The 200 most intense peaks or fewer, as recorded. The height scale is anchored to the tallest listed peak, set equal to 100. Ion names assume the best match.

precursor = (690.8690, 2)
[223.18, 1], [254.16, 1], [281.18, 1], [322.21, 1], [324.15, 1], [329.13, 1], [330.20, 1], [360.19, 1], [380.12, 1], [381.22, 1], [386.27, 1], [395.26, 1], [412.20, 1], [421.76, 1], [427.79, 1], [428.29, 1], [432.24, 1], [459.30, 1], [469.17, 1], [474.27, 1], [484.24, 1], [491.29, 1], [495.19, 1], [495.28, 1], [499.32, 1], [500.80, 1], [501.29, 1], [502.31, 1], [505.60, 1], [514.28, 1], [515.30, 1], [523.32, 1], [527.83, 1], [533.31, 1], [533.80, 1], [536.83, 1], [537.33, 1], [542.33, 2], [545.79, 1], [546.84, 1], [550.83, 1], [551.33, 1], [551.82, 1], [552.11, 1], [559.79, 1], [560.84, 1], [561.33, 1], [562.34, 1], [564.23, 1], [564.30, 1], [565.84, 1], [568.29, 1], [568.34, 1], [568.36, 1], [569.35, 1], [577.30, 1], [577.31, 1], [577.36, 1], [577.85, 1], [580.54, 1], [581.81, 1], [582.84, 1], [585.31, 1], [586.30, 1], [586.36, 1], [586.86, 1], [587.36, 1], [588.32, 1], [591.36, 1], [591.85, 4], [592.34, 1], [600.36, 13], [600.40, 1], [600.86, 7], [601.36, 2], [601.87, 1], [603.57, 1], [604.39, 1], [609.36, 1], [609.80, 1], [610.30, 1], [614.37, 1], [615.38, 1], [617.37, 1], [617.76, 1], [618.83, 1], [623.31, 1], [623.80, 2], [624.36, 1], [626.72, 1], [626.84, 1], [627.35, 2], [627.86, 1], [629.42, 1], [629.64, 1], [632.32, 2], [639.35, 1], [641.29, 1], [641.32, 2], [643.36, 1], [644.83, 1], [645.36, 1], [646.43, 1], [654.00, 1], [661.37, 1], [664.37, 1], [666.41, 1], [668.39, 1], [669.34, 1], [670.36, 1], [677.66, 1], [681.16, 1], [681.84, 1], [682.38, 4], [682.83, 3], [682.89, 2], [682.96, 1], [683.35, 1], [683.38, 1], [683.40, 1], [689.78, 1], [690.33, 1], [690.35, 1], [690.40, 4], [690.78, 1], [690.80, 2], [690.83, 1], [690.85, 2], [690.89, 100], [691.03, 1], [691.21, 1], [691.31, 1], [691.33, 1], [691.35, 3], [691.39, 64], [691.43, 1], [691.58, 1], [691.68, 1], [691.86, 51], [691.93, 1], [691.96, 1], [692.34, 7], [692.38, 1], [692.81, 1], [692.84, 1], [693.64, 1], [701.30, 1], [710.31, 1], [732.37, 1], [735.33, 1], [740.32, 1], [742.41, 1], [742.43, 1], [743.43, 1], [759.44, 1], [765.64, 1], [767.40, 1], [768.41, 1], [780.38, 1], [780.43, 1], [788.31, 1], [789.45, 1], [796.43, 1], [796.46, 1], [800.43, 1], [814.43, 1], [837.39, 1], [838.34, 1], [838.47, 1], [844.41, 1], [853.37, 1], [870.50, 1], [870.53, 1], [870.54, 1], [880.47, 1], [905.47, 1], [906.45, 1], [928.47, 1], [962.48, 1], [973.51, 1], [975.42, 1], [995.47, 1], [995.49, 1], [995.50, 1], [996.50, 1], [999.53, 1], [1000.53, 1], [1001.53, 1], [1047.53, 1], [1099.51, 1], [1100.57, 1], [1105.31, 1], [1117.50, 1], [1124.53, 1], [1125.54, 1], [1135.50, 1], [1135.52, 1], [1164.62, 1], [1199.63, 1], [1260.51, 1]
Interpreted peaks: {"281.18": "y2 +VY", "639.35": "y5 +KET", "767.40": "y6 +Q", "880.47": "y7 +I", "995.47": "y8 +D", "1124.53": "y9 +E", "626.84": "y10 2+ +K", "386.27": "b3 +KKE", "501.29": "b4 +D", "614.37": "b5 +I", "742.43": "b6 +Q", "870.50": "b7 +K", "999.53": "b8 +E", "1100.57": "b9 +T", "1199.63": "b10 +V", "600.36": "b10 2+", "484.24": "b4-NH3", "682.83": "precursor-NH3 2+", "502.31": "b4 M+1", "768.41": "y6 M+1"}
Interpretation: KKEDIQKETVY (99%)
Chemical formula: C61H101N15O21
Calculated mass: 1379.7296 Da
Precursor error: -4.5 ppm
Explained intensity: 7%
Bonds covered: 10 of 10
Source protein: X-ray repair cross-complementing protein 5 (XRCC5, P13010)
Order not fixed by the main ion series: none

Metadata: In terms of species, the sample is from Homo sapiens. Experimental condition: material: neural retina; clinical group: healthy (no visual impairment). Enzyme used for proteolysis: chymotrypsin. Spectra from timsTOF Pro 2. The fragment scans are low resolution (about ±0.5 m/z).